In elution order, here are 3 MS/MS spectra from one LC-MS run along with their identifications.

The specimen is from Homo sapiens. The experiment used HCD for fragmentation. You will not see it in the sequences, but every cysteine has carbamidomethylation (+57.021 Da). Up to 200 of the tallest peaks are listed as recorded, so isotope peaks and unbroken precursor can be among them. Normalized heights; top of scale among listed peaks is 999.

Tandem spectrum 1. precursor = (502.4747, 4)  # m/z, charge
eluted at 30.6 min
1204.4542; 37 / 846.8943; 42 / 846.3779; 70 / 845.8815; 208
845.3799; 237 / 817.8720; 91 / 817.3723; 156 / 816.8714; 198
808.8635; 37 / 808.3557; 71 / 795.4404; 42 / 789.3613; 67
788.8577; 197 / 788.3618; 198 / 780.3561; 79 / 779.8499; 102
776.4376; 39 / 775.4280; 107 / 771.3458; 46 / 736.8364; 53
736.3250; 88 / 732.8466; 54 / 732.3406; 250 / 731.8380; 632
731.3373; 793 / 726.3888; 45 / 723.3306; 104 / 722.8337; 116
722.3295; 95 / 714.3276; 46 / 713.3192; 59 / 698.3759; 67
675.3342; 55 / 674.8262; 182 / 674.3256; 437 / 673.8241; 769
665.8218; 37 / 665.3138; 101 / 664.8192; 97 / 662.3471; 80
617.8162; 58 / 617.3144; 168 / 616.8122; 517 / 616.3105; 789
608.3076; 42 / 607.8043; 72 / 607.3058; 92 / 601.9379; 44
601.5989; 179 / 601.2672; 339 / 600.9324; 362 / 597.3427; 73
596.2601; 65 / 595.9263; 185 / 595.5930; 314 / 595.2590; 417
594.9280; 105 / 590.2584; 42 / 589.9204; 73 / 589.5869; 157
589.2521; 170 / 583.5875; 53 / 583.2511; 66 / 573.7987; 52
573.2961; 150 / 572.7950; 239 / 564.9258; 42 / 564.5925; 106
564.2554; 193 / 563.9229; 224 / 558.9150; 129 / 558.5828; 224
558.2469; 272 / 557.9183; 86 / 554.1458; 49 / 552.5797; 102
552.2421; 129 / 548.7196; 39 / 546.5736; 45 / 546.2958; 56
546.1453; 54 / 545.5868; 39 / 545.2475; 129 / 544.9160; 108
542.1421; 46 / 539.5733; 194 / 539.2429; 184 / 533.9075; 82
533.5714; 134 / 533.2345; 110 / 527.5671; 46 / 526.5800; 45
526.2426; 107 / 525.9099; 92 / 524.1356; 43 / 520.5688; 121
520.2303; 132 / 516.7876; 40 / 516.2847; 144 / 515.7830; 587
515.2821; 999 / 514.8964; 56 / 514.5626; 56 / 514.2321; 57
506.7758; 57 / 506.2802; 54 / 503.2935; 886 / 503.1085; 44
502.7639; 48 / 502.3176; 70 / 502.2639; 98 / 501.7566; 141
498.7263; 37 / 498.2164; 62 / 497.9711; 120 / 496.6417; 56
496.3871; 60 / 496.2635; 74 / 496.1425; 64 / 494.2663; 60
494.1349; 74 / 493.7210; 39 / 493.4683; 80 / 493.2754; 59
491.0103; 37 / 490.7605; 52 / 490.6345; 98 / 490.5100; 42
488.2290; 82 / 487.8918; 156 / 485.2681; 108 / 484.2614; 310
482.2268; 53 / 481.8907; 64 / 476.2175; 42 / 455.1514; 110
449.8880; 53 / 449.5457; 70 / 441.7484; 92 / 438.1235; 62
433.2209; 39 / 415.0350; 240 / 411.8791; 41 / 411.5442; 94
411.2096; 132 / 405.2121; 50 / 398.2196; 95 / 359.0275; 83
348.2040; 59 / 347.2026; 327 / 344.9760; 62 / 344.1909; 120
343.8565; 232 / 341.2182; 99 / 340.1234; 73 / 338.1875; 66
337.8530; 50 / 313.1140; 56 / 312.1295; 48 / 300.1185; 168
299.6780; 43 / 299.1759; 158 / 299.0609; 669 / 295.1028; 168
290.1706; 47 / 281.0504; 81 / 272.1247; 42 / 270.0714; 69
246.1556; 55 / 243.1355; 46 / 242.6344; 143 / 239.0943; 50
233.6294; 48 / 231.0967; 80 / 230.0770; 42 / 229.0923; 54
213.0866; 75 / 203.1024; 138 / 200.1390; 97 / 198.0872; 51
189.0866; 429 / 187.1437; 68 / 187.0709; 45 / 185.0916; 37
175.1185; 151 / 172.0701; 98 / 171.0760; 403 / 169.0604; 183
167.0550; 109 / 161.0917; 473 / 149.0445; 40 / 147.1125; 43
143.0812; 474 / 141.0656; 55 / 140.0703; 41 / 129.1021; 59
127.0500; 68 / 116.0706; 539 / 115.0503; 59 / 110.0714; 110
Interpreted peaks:
* 175.1185 = y1 +R
* 246.1556 = y2 +A
* 347.2026 = y3 +T
* 484.2614 = y4 +H
* 242.6344 = y4^2
* 597.3427 = y5 +L
* 299.1759 = y5^2
* 726.3888 = y6 +E
* 441.7484 = y7^2 +R
* 515.2821 = y8^2 +F
* 343.8565 = y8^3
* 572.7950 = y9^2 +D
* 616.3105 = y10^2 +S
* 411.2096 = y10^3
* 673.8241 = y11^2 +D
* 731.3373 = y12^2 +D
* 487.8918 = y12^3
* 788.3618 = y13^2 +N
* 525.9099 = y13^3
* 816.8714 = y14^2 +G
* 544.9160 = y14^3
* 845.3799 = y15^2 +G
* 563.9229 = y15^3
* 189.0866 = b2 +ST
* 233.6294 = y4-H2O^2
* 290.1706 = y5-H2O^2
* 506.2802 = y8-H2O^2
* 607.3058 = y10-H2O^2
* 664.8192 = y11-H2O^2
* 665.3138 = y11-NH3^2
* 722.3295 = y12-H2O^2
* 779.8499 = y13-NH3^2
* 808.3557 = y14-NH3^2
* 171.0760 = b2-H2O
* 300.1185 = b3-H2O
* 161.0917 = a2
* 497.9711 = parent-H2O^4
* 498.2164 = parent-NH3^4
* 115.0503 = GG internal
* 169.0604 = EG-H2O internal
* 172.0701 = GN internal
* 187.0709 = EG internal
* 203.1024 = TE-CO internal
* 213.0866 = TE-H2O internal
* 229.0923 = GGN internal
* 230.0770 = ND internal
* 231.0967 = TE internal
* 243.1355 = EL internal
* 433.2209 = FRE internal
* 110.0714 = Imm-H
* 299.6780 = y5^2 isotope
* 344.1909 = y8^3 isotope
* 348.2040 = y3 isotope
* 411.5442 = y10^3 isotope
* 411.8791 = y10^3 2nd isotope
* 485.2681 = y4 isotope
* 488.2290 = y12^3 isotope
* 515.7830 = y8^2 isotope
* 516.2847 = y8^2 2nd isotope
* 516.7876 = y8^2 3rd isotope
* 526.2426 = y13^3 isotope
* 526.5800 = y13^3 2nd isotope
* 545.2475 = y14^3 isotope
* 545.5868 = y14^3 2nd isotope
* 564.2554 = y15^3 isotope
* 564.5925 = y15^3 2nd isotope
* 564.9258 = y15^3 3rd isotope
* 573.2961 = y9^2 isotope
* 573.7987 = y9^2 2nd isotope
* 607.8043 = y10-H2O^2 isotope
* 608.3076 = y10-H2O^2 2nd isotope
* 616.8122 = y10^2 isotope
* 617.3144 = y10^2 2nd isotope
* 617.8162 = y10^2 3rd isotope
* 665.8218 = y11-NH3^2 isotope
* 674.3256 = y11^2 isotope
* 674.8262 = y11^2 2nd isotope
* 675.3342 = y11^2 3rd isotope
* 722.8337 = y12-H2O^2 isotope
* 723.3306 = y12-H2O^2 2nd isotope
* 731.8380 = y12^2 isotope
* 732.3406 = y12^2 2nd isotope
* 732.8466 = y12^2 3rd isotope
* 780.3561 = y13-NH3^2 isotope
* 788.8577 = y13^2 isotope
* 789.3613 = y13^2 2nd isotope
* 808.8635 = y14-NH3^2 isotope
* 817.3723 = y14^2 isotope
* 817.8720 = y14^2 2nd isotope
* 845.8815 = y15^2 isotope
* 846.3779 = y15^2 2nd isotope
Proposed peptide: STEGGNDDSDFRELHTAR
Posterior probability: 99%
Formula: C80H123N27O34; Precursor mass error: -1.4 ppm; Cleavages seen: 16 of 17

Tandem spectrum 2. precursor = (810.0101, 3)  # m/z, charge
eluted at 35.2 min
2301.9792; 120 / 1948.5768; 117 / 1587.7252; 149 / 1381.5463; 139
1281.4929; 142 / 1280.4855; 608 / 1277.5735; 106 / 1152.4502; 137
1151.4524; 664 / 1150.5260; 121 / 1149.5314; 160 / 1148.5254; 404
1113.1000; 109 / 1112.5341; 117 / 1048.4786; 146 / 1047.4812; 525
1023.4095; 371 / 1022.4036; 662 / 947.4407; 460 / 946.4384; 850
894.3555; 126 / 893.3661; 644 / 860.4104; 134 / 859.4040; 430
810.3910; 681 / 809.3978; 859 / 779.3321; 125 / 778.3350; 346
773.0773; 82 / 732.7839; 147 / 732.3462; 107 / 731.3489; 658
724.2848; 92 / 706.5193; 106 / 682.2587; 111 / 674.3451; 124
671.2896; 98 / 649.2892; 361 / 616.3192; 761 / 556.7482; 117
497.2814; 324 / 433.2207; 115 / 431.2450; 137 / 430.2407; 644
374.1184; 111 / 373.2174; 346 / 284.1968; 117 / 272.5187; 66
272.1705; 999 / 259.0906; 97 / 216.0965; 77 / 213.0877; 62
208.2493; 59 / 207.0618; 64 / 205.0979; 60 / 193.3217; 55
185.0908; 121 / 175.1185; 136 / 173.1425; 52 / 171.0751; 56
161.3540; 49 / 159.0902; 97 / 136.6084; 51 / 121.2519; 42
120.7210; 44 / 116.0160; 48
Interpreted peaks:
* 175.1185 = y1 +R
* 272.1705 = y2 +P
* 373.2174 = y3 +T
* 430.2407 = y4 +G
* 616.3192 = y5 +W
* 731.3489 = y6 +D
* 859.4040 = y7 +Q
* 946.4384 = y8 +S
* 1047.4812 = y9 +T
* 1148.5254 = y10 +T
* 1277.5735 = y11 +E
* 433.2207 = b3 +REF
* 649.2892 = b5 +SE
* 778.3350 = b6 +E
* 893.3661 = b7 +D
* 1022.4036 = b8 +E
* 1151.4524 = b9 +E
* 1280.4855 = b10 +E
* 1381.5463 = b11 +T
* 682.2587 = b11-H2O^2
* 732.7839 = b12-H2O^2
* 216.0965 = SQ internal
* 259.0906 = EE internal
* 374.1184 = EED internal
* 159.0902 = Imm-W
* 431.2450 = y4 isotope
* 732.3462 = y6 isotope
* 779.3321 = b6 isotope
* 860.4104 = y7 isotope
* 947.4407 = y8 isotope
* 1023.4095 = b8 isotope
* 1048.4786 = y9 isotope
* 1149.5314 = y10 isotope
* 1150.5260 = y10 2nd isotope
* 1152.4502 = b9 isotope
* 1281.4929 = b10 isotope
Proposed peptide: REFSEEDEEETTSQDWGTPR
Posterior probability: 99%
Formula: C100H146N28O43; Precursor mass error: -0.6 ppm; Cleavages seen: 16 of 19

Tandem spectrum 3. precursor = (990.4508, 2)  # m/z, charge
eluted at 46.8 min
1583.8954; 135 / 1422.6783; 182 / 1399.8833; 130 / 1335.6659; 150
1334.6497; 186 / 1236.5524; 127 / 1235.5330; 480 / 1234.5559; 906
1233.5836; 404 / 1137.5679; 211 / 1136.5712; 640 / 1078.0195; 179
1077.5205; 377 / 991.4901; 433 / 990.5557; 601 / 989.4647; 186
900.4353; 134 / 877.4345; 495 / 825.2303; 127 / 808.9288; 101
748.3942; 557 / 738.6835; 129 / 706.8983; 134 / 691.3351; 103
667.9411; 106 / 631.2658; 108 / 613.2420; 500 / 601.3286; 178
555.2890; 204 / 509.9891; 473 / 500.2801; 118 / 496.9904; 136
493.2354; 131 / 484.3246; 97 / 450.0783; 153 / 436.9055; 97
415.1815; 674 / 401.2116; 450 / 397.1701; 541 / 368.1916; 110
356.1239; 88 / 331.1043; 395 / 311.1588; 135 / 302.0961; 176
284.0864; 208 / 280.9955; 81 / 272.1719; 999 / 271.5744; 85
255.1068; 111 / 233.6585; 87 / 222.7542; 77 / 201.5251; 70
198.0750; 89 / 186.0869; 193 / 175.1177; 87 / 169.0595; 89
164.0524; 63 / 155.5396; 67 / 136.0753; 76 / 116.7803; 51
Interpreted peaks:
* 175.1177 = y1 +R
* 272.1719 = y2 +P
* 401.2116 = y3 +E
* 500.2801 = y4 +V
* 601.3286 = y5 +T
* 748.3942 = y6 +F
* 877.4345 = y7 +E
* 1334.6497 = y11
* 331.1043 = b2 +[+42.0106]-QC
Proposed peptide: [+42.0106]-QCLDSTDQLEFTVEPR
Posterior probability: 99%
Formula: C83H130N22O32S; Precursor mass error: -3.6 ppm; Cleavages seen: 9 of 15